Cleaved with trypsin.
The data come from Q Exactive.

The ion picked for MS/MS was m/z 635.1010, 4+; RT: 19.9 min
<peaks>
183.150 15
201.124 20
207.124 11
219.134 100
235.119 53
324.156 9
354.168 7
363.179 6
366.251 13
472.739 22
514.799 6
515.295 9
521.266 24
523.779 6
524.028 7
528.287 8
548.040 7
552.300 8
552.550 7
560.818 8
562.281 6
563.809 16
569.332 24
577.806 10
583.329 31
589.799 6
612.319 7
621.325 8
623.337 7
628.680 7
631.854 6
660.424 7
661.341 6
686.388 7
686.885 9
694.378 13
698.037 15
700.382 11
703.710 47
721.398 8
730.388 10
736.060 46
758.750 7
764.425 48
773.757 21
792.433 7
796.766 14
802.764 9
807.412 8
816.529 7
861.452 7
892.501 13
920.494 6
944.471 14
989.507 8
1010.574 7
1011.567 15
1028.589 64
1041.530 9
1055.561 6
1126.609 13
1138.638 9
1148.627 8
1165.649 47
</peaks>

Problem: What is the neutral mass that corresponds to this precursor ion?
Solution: The calculation (m/z − 1.00728) × 4 returns 2536.375 Da.

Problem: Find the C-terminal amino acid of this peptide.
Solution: That is leucine or isoleucine (L/I).

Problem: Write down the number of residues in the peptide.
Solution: Residue count: 22.

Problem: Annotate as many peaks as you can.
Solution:
| m/z | ion |
|---|---|
| 219.134 | y2 |
| 1010.574 | y9 |
| 861.452 | y15²⁺ |
| 660.424 | b5 |
| 1028.589 | b9 |
| 514.799 | b9²⁺ |
| 1165.649 | b10 |
| 583.329 | b10²⁺ |
| 631.854 | b11²⁺ |
| 700.382 | b12²⁺ |
| 703.710 | b18³⁺ |
| 736.060 | b19³⁺ |
| 773.757 | b20³⁺ |
| 802.764 | b21³⁺ |
| 201.124 | y2-H2O |
| 1011.567 | b9-NH3 |
| 1148.627 | b10-NH3 |
| 623.337 | b11-NH3²⁺ |
| 207.124 | int(HP-CO) |
| 235.119 | int(HP) |
| 324.156 | int(PEP) |
| 363.179 | int(PHQ) |

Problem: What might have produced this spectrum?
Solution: KLRVYVGPDHPHQAQRPEPISL
Reliability: very high

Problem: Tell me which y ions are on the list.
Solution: y2, y9 and y15.